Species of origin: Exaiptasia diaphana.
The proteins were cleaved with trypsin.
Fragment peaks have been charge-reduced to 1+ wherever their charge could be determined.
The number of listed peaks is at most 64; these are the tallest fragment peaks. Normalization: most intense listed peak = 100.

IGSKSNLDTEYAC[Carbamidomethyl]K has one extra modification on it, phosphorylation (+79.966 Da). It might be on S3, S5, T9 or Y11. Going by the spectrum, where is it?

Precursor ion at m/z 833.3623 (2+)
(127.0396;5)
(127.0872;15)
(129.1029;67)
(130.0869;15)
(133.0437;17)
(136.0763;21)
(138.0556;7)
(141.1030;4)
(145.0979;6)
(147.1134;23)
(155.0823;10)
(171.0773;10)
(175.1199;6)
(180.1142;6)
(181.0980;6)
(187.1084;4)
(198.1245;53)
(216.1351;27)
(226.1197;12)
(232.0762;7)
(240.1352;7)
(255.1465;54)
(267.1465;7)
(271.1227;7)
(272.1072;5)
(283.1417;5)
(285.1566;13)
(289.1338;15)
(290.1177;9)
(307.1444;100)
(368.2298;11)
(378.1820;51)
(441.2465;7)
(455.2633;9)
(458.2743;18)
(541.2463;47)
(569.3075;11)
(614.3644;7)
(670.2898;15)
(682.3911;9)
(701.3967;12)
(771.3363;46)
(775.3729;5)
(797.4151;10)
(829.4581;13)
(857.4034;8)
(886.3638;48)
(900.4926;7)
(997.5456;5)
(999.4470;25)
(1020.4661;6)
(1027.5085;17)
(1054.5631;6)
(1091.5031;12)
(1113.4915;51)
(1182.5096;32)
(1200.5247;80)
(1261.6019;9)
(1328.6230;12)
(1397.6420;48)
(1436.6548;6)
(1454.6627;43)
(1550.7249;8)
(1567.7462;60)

With the modification on S3 there is a fit to y10 at 1200.5247 and y11 at 1328.6230; with it on S5 there is not. y7 at 886.3638, y9 at 1113.4915 and y10 at 1200.5247 can be matched with the modification on S3, but not with it on T9. Localization to S3 is in line with y7 at 886.3638, y9 at 1113.4915 and y10 at 1200.5247; localization to Y11 is not. The modification is placed on S3, which gives IGS[Phospho]KSNLDTEYAC[Carbamidomethyl]K.

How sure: near certain, 99%
Annotated peaks: 129.1029 [y1-H2O] | 130.0869 [y1-NH3] | 133.0437 [immonium C(cam)] | 136.0763 [immonium Y] | 147.1134 [y1] | 198.1245 [int. KS-H2O] | 216.1351 [int. KS] | 232.0762 [int. AC[Carbamidomethyl]] | 240.1352 [b3-H3PO4] | 289.1338 [y2-H2O] | 290.1177 [y2-NH3] | 307.1444 [y2] | 368.2298 [b4-H3PO4] | 378.1820 [y3] | 455.2633 [b5-H3PO4] | 541.2463 [y4] | 569.3075 [b6-H3PO4] | 670.2898 [y5] | 682.3911 [b7-H3PO4] | 771.3363 [y6] | 797.4151 [b8-H3PO4] | 886.3638 [y7] | 999.4470 [y8] | 1027.5085 [b10-H3PO4] | 1113.4915 [y9] | 1182.5096 [y10-H2O] | 1200.5247 [y10] | 1261.6019 [b12-H3PO4] | 1328.6230 [y11] | 1397.6420 [y12-H3PO4] | 1454.6627 [y13-H3PO4]